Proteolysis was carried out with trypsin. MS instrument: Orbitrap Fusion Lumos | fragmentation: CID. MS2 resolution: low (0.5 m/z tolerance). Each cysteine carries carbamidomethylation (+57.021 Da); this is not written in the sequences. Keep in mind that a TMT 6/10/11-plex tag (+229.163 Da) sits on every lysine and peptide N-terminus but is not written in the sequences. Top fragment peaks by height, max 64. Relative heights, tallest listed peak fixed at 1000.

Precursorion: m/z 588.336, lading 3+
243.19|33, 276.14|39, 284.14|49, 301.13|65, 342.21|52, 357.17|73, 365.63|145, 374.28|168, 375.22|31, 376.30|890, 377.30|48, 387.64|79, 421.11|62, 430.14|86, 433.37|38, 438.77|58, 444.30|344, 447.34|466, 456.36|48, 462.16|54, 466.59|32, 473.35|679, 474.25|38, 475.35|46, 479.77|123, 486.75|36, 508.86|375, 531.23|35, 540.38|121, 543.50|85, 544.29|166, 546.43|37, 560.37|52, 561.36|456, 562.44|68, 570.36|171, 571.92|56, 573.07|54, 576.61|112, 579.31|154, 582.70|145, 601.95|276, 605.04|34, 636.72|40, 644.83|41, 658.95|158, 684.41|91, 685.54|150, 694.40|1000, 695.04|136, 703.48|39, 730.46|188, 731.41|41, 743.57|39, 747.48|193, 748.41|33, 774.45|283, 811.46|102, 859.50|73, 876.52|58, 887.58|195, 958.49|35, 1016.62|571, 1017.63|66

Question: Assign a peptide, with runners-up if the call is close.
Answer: LLSCALEWNAK
Posterior probability: 0.99
Could also be: none found

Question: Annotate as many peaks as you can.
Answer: {"y4++": 374.28, "y1": 376.30, "y1 iso1": 377.30, "y5++": 438.77, "b6++": 444.30, "y2": 447.34, "b2": 456.36, "b7++": 508.86, "b3 or y3-H2O": 543.50, "y3-NH3": 544.29, "y3": 561.36, "y3 iso1": 562.44, "parent-H2O+++": 582.70, "b8++ or y8-H2O++": 601.95, "b9++": 658.95, "b10-H2O++ or b4-H2O": 685.54, "b10++": 694.40, "b4": 703.48, "y4-NH3": 730.46, "y4-NH3 iso1": 731.41, "y4": 747.48, "y4 iso1": 748.41, "b5": 774.45, "y5": 876.52, "b6": 887.58, "b7": 1016.62, "b7 iso1": 1017.63}

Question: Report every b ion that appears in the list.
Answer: b2, b4, b5, b6, b7, b9 and b10.

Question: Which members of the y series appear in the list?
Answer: y1, y2, y3, y4 and y5.